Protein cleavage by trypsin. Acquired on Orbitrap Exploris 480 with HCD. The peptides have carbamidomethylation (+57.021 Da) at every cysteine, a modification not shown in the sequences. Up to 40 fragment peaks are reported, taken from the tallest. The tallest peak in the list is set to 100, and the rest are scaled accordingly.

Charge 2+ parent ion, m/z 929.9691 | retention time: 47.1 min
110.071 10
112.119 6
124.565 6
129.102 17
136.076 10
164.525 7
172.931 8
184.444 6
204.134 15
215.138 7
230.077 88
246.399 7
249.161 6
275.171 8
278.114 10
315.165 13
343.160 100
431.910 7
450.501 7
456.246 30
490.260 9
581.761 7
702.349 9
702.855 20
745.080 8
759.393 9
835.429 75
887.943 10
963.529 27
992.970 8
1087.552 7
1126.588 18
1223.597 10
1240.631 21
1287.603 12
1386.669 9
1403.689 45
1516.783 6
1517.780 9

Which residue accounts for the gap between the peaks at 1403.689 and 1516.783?
The gap comes to 113.094. The residue that fits is leucine or isoleucine (L/I), residue mass 113.084.

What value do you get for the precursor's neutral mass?
1857.924 Da, i.e. (m/z − 1.00728) × 2.

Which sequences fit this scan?
DNLIYNYKPTFGGTAGK
Probability: 99%

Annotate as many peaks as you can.
* 343.160 = b3
* 230.077 = b2
* 835.429 = y9
* 1403.689 = y13
* 456.246 = b4
* 963.529 = y10
* 1240.631 = y12
* 1126.588 = y11
* 129.102 = y1-H2O
* 204.134 = y2
* 315.165 = a3
* 1223.597 = y12-NH3
* 278.114 = YN internal
* 136.076 = Y immonium
* 1386.669 = y13-NH3
* 1517.780 = y14 isotope
* 490.260 = y6
* 702.349 = y13++
* 275.171 = y3
* 1516.783 = y14

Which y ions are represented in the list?
y2, y3, y6, y9, y10, y11, y12, y13 and y14.

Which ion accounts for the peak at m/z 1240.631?
m/z: 1240.631 | Ion: y12 | Description: the last 12 residues (NYKPTFGGTAGK), charge 1+